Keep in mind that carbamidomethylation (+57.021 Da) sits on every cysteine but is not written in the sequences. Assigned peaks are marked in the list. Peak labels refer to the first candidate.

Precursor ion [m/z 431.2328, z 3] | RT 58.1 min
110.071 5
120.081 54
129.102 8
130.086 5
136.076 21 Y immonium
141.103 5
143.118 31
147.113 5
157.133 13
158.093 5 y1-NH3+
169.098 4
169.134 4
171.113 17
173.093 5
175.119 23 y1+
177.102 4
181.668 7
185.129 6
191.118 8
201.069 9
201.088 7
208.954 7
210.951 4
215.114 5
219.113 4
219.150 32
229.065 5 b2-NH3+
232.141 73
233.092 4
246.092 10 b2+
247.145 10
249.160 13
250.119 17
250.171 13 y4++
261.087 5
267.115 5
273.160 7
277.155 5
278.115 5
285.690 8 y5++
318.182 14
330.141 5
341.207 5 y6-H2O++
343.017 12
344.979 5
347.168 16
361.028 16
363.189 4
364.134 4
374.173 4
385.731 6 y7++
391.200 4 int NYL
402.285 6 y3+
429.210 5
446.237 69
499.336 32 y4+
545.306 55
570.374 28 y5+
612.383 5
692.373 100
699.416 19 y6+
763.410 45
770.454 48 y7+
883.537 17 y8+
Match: MNYLAEAPVKR
Conf.: 0.99
PTMs: none
Calculated monoisotopic mass: 1290.6754 Da
Explained intensity: 25%
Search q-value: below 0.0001
From protein: AP-4-A phosphorylase (Rv2613c, P9WMK9)
Protein positions: 36-46
Taxon: Mycobacterium tuberculosis
Order not fixed by the main ion series: M1-N2, V9-K10
Apparently also in the isolation window: VAFVVDGR (2+, m/z 431.74): 171.113 [b2+] | 232.141 [y2+] | 318.182 [b3+] | 347.168 [y3+] | 446.237 [y4+] | 545.306 [y5+] | 692.373 [y6+] | 763.410 [y7+]

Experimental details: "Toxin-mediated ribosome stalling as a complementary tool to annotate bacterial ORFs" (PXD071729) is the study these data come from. Organism of origin: Mycobacterium tuberculosis H37Rv. Proteolysis: trypsin. The mass spectrometer used for acquisition was Orbitrap Eclipse.